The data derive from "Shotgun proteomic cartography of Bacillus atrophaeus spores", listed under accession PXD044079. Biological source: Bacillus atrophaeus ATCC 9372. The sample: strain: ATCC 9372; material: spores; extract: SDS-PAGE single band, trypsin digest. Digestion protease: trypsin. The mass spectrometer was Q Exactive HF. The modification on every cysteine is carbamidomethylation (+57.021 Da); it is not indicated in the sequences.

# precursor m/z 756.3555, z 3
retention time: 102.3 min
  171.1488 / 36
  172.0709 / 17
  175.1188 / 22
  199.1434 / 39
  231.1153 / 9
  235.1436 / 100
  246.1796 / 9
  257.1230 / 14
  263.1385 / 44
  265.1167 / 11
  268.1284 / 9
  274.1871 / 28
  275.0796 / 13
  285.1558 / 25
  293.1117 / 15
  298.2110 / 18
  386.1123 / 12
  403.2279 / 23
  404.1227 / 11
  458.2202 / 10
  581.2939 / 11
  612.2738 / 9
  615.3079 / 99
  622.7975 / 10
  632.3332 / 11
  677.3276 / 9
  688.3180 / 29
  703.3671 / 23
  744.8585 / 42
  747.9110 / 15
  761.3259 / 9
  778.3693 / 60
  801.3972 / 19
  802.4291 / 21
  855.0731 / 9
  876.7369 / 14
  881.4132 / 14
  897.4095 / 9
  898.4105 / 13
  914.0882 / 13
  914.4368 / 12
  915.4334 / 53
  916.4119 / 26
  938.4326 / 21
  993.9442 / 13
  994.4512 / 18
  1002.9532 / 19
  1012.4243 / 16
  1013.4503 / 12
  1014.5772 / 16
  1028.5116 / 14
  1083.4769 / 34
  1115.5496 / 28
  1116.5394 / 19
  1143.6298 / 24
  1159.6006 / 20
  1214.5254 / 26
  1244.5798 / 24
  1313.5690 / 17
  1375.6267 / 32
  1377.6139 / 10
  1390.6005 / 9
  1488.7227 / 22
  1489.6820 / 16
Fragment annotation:
m/z 175.1188: y1
m/z 235.1436: a2
m/z 263.1385: b2
m/z 265.1167: int(YE-CO)
m/z 274.1871: y2
m/z 275.0796: int(NC)
m/z 293.1117: int(YE)
m/z 386.1123: int(ENC-H2O)
m/z 403.2279: y3
m/z 404.1227: int(ENC)
m/z 458.2202: y7²⁺
m/z 615.3079: y5
m/z 622.7975: y10²⁺
m/z 688.3180: y11²⁺
m/z 744.8585: y12²⁺
m/z 761.3259: b6-H2O
m/z 778.3693: y6
m/z 801.3972: y13²⁺
m/z 881.4132: y14²⁺
m/z 897.4095: y7-H2O
m/z 898.4105: y7-NH3
m/z 915.4334: y7
m/z 938.4326: y15²⁺
m/z 993.9442: y16-H2O²⁺
m/z 994.4512: y16-NH3²⁺
m/z 1002.9532: y16²⁺
m/z 1028.5116: y8
m/z 1115.5496: y9
m/z 1244.5798: y10
m/z 1375.6267: y11
m/z 1488.7227: y12
m/z 1489.6820: b12
Sequence: VYENCILMESIHYPDEVR - high, 99%
Modifications: only the fixed ones | Chemical formula: C99H151N25O32S2 | Calculated monoisotopic mass: 2266.0398 Da | Precursor error: +2.1 ppm | Bonds covered: 15 of 17 | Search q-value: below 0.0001 | Protein match: Non-homologous end joining protein Ku (ku, A0ABN3Z7J4) | Neutral mass: 2266.045 Da